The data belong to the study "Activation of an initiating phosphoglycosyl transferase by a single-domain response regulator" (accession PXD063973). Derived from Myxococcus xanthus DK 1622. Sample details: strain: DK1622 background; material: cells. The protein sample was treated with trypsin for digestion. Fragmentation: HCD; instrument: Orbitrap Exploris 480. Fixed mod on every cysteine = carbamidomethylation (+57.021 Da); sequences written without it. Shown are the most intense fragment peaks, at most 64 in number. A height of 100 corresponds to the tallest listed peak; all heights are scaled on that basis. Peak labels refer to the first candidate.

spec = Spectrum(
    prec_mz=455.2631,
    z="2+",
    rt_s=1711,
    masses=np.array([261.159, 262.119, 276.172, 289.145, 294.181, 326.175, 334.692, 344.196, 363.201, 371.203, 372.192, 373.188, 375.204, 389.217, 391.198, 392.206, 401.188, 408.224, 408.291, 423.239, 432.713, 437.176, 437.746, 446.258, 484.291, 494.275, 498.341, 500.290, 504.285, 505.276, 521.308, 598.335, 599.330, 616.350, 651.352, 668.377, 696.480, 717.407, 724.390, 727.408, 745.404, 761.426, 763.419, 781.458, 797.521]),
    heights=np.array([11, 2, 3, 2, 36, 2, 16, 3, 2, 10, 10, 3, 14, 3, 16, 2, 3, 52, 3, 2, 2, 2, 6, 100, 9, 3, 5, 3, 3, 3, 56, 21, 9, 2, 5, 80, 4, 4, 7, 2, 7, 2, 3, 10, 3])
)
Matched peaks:
446.258  parent-H2O++
668.377  y5
521.308  y4
408.224  y3
294.181  y2
598.335  b5-H2O
334.692  y5++
391.198  y3-NH3
375.204  int FLN
261.159  y4++
372.192  b3-NH3
371.203  b3-H2O
781.458  y6
484.291  b4-H2O
745.404  b6-H2O
651.352  y5-NH3
389.217  b3
763.419  b6
276.172  y2-H2O
504.285  y4-NH3
262.119  int NF
326.175  y5-NH3++
616.350  b5
Top hit: QLFLNFK (confidence 99%)
Mass error: -0.4 ppm | Cleavages seen: 6 of 6 | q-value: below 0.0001 | Observed mass: 908.512 Da